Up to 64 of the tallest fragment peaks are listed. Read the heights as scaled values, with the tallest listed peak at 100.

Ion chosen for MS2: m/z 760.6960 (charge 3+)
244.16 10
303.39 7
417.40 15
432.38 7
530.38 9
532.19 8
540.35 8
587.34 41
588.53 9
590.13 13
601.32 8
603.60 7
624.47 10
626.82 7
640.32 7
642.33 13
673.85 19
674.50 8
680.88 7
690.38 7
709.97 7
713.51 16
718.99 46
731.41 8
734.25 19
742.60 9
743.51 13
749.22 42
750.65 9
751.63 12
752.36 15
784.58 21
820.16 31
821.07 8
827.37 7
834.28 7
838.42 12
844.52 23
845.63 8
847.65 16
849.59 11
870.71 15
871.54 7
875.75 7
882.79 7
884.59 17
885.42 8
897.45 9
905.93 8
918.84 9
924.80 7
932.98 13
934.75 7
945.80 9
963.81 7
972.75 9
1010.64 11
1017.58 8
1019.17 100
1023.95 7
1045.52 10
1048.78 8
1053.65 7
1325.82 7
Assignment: GWPSTLAMGTVTDNDFGLNQR
P(correct): 99%
Close rivals: none found
Modified residues: none | Mass error: +0.9 ppm | Matched intensity: 51% | Bonds covered: 12 of 20 | Stretches of unproven order: G1-W2, P3-L6, T10-N14
Identified fragments:
244.16 10 b2
303.39 7 y2
417.40 15 y3
432.38 7 ?
530.38 9 y4
532.19 8 ?
540.35 8 ?
587.34 41 y5
588.53 9 y5 M+1
590.13 13 ?
601.32 8 ?
603.60 7 ?
624.47 10 b6-H2O
626.82 7 ?
640.32 7 ?
642.33 13 b6
673.85 19 ?
674.50 8 ?
680.88 7 ?
690.38 7 y12++
709.97 7 y13-H2O++
713.51 16 b7
718.99 46 y13++
731.41 8 ?
734.25 19 y6
742.60 9 ?
743.51 13 ?
749.22 42 ?
750.65 9 ?
751.63 12 ?
752.36 15 ?
784.58 21 y14++
820.16 31 y15++
821.07 8 ?
827.37 7 ?
834.28 7 ?
838.42 12 b16-H2O++
844.52 23 b8
845.63 8 b8 M+1
847.65 16 b16++
849.59 11 y7
870.71 15 ?
871.54 7 ?
875.75 7 ?
882.79 7 ?
884.59 17 ?
885.42 8 ?
897.45 9 ?
905.93 8 ?
918.84 9 ?
924.80 7 ?
932.98 13 ?
934.75 7 ?
945.80 9 ?
963.81 7 ?
972.75 9 ?
1010.64 11 ?
1017.58 8 ?
1019.17 100 y19++
1023.95 7 ?
1045.52 10 ?
1048.78 8 ?
1053.65 7 b20++
1325.82 7 ?

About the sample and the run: Species in the dataset: Bathymodiolus thermophilus and Bathymodiolus azoricus. Experimental condition: material: gill tissue. The digest was prepared with trypsin. The fragment scans are low resolution (about ±0.5 m/z).